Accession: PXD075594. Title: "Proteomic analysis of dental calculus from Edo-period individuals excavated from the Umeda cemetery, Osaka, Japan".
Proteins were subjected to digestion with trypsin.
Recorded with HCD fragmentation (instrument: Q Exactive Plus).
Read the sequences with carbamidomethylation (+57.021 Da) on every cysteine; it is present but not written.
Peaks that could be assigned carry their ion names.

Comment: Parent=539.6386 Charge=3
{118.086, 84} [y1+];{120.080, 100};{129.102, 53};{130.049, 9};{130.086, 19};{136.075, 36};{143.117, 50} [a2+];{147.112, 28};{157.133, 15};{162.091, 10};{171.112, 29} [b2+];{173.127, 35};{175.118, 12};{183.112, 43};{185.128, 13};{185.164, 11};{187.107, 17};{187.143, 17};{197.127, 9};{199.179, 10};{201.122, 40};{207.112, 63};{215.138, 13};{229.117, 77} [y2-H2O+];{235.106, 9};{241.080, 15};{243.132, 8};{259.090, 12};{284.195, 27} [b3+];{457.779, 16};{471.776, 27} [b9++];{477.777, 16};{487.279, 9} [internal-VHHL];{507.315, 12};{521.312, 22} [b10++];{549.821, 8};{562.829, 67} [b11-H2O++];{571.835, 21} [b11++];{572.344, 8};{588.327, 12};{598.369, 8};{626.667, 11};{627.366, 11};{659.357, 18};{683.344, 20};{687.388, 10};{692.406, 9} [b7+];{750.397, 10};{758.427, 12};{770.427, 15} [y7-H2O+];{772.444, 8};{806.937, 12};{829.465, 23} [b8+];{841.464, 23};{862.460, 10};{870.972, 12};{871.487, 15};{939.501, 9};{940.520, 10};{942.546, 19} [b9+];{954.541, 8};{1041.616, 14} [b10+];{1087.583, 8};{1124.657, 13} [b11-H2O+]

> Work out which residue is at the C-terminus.
Valine, i.e. V.

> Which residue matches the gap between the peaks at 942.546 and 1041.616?
Measured gap 99.070 versus residue mass 99.068: a match to valine (V).

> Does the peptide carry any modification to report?
The answer is no.

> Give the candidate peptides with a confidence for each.
GLIATVHHLVTVEEV (confidence 0.99)

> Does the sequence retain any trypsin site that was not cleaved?
There are none.